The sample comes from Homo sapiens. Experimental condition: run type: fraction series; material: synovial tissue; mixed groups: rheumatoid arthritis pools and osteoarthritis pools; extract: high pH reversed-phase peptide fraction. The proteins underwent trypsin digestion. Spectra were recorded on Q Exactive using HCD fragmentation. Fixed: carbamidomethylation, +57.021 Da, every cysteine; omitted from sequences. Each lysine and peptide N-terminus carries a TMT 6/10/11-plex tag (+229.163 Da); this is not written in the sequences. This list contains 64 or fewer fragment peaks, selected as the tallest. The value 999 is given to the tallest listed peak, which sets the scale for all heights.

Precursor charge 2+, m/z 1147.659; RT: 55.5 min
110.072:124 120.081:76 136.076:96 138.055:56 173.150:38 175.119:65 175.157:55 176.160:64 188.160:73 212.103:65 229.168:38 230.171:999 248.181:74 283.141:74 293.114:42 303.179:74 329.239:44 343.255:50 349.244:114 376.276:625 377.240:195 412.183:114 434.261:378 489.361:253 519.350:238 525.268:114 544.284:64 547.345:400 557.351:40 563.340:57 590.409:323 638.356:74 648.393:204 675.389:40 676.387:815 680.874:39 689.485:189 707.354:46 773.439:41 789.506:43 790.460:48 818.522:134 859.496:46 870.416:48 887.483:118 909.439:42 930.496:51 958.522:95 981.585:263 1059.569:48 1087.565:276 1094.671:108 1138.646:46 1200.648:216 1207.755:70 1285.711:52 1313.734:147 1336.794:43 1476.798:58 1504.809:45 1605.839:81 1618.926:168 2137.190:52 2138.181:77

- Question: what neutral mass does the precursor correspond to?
  It comes to 2293.303 Da, via (m/z − 1.00728) × 2.

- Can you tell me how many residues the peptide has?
  16 residues long.

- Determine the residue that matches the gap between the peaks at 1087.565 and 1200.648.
  Subtraction gives 113.083, which matches the residue mass of leucine or isoleucine (L/I) (113.084).

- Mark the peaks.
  {"376.276": "y1", "489.361": "y2", "590.409": "y3", "818.522": "y5", "981.585": "y6", "1094.671": "y7", "1207.755": "y8", "1336.794": "y9", "1618.926": "y12", "377.240": "b1", "434.261": "b2", "547.345": "b3", "676.387": "b4", "773.439": "b5", "887.483": "b6", "958.522": "b7", "1087.565": "b8", "1200.648": "b9", "1313.734": "b10", "1476.798": "b11", "1605.839": "b12", "349.244": "a1", "519.350": "a3", "648.393": "a4", "1059.569": "a8", "1138.646": "p-H2O²⁺", "212.103": "internal PN", "283.141": "internal PNA", "293.114": "internal YE", "412.183": "internal EPNA", "525.268": "internal PNAEL", "638.356": "internal PNAELI", "120.081": "imm F", "136.076": "imm Y", "230.171": "intact tag"}

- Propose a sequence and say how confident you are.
  FGIEPNAELIYEVTLK
Match confidence: 99%
Alternative assignments: none